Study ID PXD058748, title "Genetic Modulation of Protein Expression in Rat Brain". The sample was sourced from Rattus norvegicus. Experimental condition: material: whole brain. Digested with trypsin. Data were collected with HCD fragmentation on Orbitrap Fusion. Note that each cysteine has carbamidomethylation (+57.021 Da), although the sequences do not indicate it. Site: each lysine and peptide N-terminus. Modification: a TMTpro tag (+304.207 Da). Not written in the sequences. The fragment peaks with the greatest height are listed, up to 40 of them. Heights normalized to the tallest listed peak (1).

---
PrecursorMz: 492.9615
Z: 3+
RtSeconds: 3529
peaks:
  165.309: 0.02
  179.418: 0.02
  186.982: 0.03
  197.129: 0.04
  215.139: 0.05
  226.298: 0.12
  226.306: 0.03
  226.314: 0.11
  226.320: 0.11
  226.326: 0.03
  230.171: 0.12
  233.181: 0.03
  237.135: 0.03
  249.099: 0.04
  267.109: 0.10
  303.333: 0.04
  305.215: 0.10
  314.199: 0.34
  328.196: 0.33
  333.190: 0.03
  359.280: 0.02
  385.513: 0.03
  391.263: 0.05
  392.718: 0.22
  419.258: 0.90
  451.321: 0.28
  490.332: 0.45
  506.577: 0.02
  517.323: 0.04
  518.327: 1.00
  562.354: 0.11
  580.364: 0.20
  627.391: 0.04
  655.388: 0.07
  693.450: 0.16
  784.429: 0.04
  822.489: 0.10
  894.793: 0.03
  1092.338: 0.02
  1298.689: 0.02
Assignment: NVHELEK - 99%
Chemical formula: C53[13C]14H111N13[15N]4O19 | Share of listed intensity explained: 76% | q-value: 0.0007 | Neutral mass: 1475.863 Da
Fragment ions: 451.321 (y1) | 580.364 (y2) | 693.450 (y3) | 822.489 (y4) | 419.258 (b1) | 518.327 (b2) | 655.388 (b3) | 328.196 (b3^2) | 784.429 (b4) | 392.718 (b4^2) | 562.354 (y2-18) | 391.263 (a1) | 490.332 (a2) | 627.391 (a3) | 237.135 (internal-VH) | 249.099 (internal-HE-18) | 267.109 (internal-HE) | 305.215 (tag ion)